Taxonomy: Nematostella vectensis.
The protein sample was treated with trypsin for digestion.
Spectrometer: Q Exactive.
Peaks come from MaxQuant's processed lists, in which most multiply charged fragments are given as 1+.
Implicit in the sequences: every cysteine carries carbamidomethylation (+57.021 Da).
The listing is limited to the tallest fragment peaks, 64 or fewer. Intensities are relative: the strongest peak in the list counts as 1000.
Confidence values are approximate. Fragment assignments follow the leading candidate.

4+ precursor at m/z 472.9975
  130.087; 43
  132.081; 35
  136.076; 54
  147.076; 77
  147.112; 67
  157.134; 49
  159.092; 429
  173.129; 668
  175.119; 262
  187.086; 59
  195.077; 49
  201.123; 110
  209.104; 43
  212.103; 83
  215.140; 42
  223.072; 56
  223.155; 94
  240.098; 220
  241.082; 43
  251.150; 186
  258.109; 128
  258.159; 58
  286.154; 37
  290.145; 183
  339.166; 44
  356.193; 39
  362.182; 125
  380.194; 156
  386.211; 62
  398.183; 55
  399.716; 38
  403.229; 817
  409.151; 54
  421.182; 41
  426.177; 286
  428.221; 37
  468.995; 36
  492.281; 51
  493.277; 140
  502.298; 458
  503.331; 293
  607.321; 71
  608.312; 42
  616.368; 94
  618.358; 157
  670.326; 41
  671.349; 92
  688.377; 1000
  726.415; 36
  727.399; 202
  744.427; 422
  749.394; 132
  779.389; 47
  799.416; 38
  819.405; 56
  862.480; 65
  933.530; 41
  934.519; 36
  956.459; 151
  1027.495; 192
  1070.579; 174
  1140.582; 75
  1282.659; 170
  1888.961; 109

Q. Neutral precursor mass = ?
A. 1887.961 Da. Working: subtract the proton mass 1.00728 from the m/z, then multiply by 4.

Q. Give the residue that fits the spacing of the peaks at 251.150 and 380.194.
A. The step is 129.044; glutamate (E) has residue mass 129.043 and matches it.

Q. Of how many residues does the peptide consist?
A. Its length is 16 residues.

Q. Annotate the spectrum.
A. 147.112 -> y1 +K; 503.331 -> y4 +SLR; 618.358 -> y5 +D; 749.394 -> y6 +M; 862.480 -> y7 +I; 1070.579 -> y9 +HA; 1282.659 -> y11 +PD; 428.221 -> y11+++; 251.150 -> b2 +HL; 380.194 -> b3 +E; 493.277 -> b4 +I; 607.321 -> b5 +N; 819.405 -> b7 +PD; 956.459 -> b8 +H; 1027.495 -> b9 +A; 1140.582 -> b10 +I; 130.087 -> y1-NH3; 362.182 -> b3-H2O; 223.155 -> a2; 1888.961 -> precursor; 421.182 -> int(PDHA)

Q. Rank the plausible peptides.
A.
  HLEINPDHAIMDSLRK (confidence 99%)

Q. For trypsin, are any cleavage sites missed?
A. 1, C-terminal to R15.